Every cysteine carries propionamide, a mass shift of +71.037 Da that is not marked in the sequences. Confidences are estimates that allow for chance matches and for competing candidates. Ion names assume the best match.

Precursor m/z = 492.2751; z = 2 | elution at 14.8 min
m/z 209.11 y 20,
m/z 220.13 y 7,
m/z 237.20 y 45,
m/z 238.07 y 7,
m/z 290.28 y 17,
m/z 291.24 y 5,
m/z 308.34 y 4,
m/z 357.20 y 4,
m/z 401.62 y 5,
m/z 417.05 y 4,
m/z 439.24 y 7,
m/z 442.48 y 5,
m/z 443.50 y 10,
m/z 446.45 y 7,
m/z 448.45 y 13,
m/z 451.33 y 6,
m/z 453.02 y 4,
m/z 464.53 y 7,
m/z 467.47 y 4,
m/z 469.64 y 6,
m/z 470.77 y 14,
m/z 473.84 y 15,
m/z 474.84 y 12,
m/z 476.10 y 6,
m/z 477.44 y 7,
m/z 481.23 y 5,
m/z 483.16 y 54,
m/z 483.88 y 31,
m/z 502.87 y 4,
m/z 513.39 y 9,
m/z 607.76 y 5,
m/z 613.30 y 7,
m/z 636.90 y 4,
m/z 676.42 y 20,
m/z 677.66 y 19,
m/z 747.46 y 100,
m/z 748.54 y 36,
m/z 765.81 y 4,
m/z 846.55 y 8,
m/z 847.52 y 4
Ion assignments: 209.11 (a2+) | 237.20 (b2+) | 290.28 (b3-H2O+) | 308.34 (b3+) | 483.16 (precursor-H2O++) | 513.39 (y5+) | 613.30 (b6+) | 676.42 (y6+) | 747.46 (y7+) | 748.54 (y7+ M+1) | 846.55 (y8+) | 847.52 (y8+ M+1)
Peptide call: HVAYAAVPR
Confidence in the match: very strong, 99%
Mass error: +0.8 ppm | Matched intensity: 59% | Protein: Dihydrolipoyl dehydrogenase (lpdA, A0A4P9CBA1) | Species: Eubacterium maltosivorans

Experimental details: The sample originates from Eubacterium maltosivorans. Eubacterium maltosivorans, a human intestinal acetogen, was grown on lactate plus acetate, on H2/CO2, or on glucose to find proteins involved in lactate use and in the Wood-Ljungdahl pathway. Cell proteomes from each growth condition (three biological replicates each) were compared. Cells harvested at late exponential phase; in-stage-tip preparation with DTT reduction, acrylamide alkylation, on-tip trypsin digestion on C18 membranes; nanoLC-MS/MS on an LTQ-Orbitrap XL. Sample details: material: cells; time: late exponential phase. The digest was prepared with trypsin. Dissociation method: CID. Fragments were measured at unit resolution, so match them within 0.5 m/z.